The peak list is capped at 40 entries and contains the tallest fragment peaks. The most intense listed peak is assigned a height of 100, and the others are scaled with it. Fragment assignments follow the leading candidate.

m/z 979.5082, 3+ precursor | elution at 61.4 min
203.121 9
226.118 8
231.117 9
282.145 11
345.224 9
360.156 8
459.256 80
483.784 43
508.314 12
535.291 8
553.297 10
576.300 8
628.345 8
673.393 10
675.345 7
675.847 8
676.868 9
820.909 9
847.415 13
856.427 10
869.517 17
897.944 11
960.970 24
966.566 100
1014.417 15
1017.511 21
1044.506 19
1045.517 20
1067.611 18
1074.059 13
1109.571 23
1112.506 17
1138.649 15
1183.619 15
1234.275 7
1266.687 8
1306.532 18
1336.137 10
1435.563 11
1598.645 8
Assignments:
m/z 459.256: y5
m/z 673.393: y7 +TI
m/z 869.517: y9 +PV
m/z 966.566: y10 +P
m/z 483.784: y10^2+
m/z 1067.611: y11 +T
m/z 1138.649: y12 +A
m/z 1266.687: y13 +Q
m/z 1045.517: y20^2+
m/z 1183.619: y22^2+ +YL
m/z 553.297: b6-18
m/z 508.314: int PPVTI
m/z 576.300: int PTTLY
Proposed peptide: SAPTTLYLVHTDHAYQATPPVTIPGSAK, probability 90%
Modified residues: none
Calculated mass: 2935.5080 Da
Error: -1.8 ppm
Neutral mass: 2935.503 Da

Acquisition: The sample derives from Mus musculus. Sample conditions: material: nuclear extract; extract: GFP-trap immunoprecipitate. Enzymatic digestion was performed using trypsin. The fragmentation method was HCD, and the measurements were made on Q Exactive HF-X.